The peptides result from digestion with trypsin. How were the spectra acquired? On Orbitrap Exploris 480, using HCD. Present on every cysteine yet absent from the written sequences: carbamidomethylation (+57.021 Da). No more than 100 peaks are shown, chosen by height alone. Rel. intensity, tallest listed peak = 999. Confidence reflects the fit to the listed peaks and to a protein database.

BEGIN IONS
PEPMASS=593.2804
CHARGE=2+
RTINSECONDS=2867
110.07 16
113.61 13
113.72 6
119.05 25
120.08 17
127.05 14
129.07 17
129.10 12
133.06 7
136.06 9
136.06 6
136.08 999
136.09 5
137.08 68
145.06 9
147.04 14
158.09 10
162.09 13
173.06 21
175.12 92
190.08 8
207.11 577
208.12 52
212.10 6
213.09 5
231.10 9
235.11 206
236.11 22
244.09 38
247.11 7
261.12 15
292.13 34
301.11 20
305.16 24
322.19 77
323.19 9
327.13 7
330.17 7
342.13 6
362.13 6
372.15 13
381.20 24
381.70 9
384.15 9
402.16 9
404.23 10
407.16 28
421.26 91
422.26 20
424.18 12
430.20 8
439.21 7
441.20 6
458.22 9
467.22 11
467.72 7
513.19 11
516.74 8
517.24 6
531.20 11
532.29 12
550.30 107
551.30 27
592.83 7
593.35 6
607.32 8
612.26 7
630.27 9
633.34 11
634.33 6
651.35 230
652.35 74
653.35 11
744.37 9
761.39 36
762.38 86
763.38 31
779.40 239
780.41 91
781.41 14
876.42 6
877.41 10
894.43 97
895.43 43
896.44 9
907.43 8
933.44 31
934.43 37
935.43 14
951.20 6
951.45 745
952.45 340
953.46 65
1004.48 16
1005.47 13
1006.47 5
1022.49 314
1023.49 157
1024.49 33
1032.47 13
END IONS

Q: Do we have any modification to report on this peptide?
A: None to report.

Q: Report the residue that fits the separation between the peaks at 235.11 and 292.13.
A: Subtraction gives 57.02, which matches the residue mass of glycine (G) (57.02).

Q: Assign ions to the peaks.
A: 175.12 [y1], 322.19 [y2], 421.26 [y3], 550.30 [y4], 651.35 [y5], 779.40 [y6], 894.43 [y7], 951.45 [y8], 1022.49 [y9], 235.11 [b2], 292.13 [b3], 407.16 [b4], 158.09 [y1-NH3], 305.16 [y2-NH3], 404.23 [y3-NH3], 532.29 [y4-H2O], 633.34 [y5-H2O], 761.39 [y6-H2O], 762.38 [y6-NH3], 381.20 [y6-H2O++], 876.42 [y7-H2O], 877.41 [y7-NH3], 439.21 [y7-NH3++], 933.44 [y8-H2O], 934.43 [y8-NH3], 467.22 [y8-H2O++], 1004.48 [y9-H2O], 207.11 [a2], 129.07 [int. AG], 145.06 [int. GD-CO], 173.06 [int. GD], 213.09 [int. TE-H2O], 231.10 [int. TE], 244.09 [int. DQ], 301.11 [int. GDQ], 330.17 [int. TEV], 372.15 [int. AGDQ], 402.16 [int. GDQT], 120.08 [immonium F], 136.08 [immonium Y], 137.08 [immonium Y isotope], 208.12 [a2 isotope], 236.11 [b2 isotope], 323.19 [y2 isotope], 381.70 [y6-H2O++ isotope], 422.26 [y3 isotope], 467.72 [y8-H2O++ isotope], 551.30 [y4 isotope], 652.35 [y5 isotope], 653.35 [y5 2nd isotope], 763.38 [y6-NH3 isotope], 780.41 [y6 isotope], 781.41 [y6 2nd isotope], 895.43 [y7 isotope], 896.44 [y7 2nd isotope], 935.43 [y8-NH3 isotope], 952.45 [y8 isotope], 953.46 [y8 2nd isotope], 1023.49 [y9 isotope], 1024.49 [y9 2nd isotope]

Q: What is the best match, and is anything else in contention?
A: YAGDQTEVFR
Confidence: 99%
Alternatives: -

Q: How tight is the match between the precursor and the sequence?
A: The mass error is 0.0 ppm, as the calculated m/z is 593.2804.

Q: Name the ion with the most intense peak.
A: mz=136.08; ion=immonium Y; description=the immonium ion of tyrosine